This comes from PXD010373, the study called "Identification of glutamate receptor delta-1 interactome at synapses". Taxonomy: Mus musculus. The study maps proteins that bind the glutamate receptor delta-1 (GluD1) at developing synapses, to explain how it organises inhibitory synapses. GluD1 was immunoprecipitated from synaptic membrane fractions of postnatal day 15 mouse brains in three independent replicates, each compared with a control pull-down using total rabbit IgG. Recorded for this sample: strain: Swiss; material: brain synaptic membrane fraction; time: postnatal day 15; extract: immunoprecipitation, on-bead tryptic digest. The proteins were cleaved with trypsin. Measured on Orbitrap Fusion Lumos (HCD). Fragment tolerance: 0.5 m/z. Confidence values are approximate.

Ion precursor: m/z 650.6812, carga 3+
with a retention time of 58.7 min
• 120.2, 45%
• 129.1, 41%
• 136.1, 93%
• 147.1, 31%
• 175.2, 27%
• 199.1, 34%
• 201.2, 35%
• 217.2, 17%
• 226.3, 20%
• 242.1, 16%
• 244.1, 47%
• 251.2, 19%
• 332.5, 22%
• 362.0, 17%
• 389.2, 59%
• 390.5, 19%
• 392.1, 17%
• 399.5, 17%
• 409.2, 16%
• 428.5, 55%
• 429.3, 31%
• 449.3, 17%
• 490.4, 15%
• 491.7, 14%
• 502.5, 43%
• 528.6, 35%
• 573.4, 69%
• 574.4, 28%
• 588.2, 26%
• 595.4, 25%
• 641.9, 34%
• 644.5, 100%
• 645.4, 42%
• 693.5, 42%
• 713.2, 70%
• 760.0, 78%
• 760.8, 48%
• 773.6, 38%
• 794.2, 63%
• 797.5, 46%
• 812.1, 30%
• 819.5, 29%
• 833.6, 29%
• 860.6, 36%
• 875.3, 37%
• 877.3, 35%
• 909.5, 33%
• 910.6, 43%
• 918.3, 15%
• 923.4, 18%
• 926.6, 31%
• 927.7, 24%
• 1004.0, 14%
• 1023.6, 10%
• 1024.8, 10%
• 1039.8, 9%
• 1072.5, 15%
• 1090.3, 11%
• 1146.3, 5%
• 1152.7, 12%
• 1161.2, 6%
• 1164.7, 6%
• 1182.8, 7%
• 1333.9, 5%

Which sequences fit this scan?
EALQRISEYSEAAITIR, very strong

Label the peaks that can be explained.
136.1 [Imm-Y], 175.2 [y1], 201.2 [b2], 389.2 [y3], 502.5 [y4], 573.4 [y5], 574.4 [y5 isotope], 644.5 [y6], 645.4 [y6 isotope], 693.5 [b6-H2O], 773.6 [y7], 860.6 [y8], 1023.6 [y9], 1072.5 [b9-H2O], 1152.7 [y10]